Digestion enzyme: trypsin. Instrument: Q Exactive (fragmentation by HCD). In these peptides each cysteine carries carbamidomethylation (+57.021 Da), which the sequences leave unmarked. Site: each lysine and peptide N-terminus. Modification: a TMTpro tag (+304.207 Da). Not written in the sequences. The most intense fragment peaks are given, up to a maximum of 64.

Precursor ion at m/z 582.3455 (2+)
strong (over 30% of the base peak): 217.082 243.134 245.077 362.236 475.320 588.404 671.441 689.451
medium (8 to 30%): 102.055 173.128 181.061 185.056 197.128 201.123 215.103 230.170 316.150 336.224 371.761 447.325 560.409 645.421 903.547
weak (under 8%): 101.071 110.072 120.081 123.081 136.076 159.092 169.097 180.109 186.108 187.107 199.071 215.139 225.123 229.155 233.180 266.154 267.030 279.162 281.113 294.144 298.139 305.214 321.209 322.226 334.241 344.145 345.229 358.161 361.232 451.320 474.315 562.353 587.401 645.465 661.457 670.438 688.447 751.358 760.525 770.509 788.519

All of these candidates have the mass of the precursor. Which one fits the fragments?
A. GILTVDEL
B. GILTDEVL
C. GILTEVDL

(A)
b and y ions with a match: 6 for A, 4 for B and 4 for C.

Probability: 98%
Fragment matches: 102.055 -> immonium E, 173.128 -> internal TV-CO, 187.107 -> internal VD-CO, 197.128 -> internal LT-H2O, 201.123 -> internal TV, 215.103 -> internal VD, 215.139 -> internal LT, 217.082 -> internal DE-CO, 243.134 -> y2-H2O, 245.077 -> internal DE, 298.139 -> internal TVD-H2O, 305.214 -> tag ion, 316.150 -> internal TVD, 334.241 -> a1, 344.145 -> internal VDE, 358.161 -> y3-H2O, 362.236 -> b1, 447.325 -> a2, 475.320 -> b2, 560.409 -> a3, 588.404 -> b3, 661.457 -> a4, 671.441 -> b4-H2O, 689.451 -> b4, 760.525 -> a5, 770.509 -> b5-H2O, 788.519 -> b5, 903.547 -> b6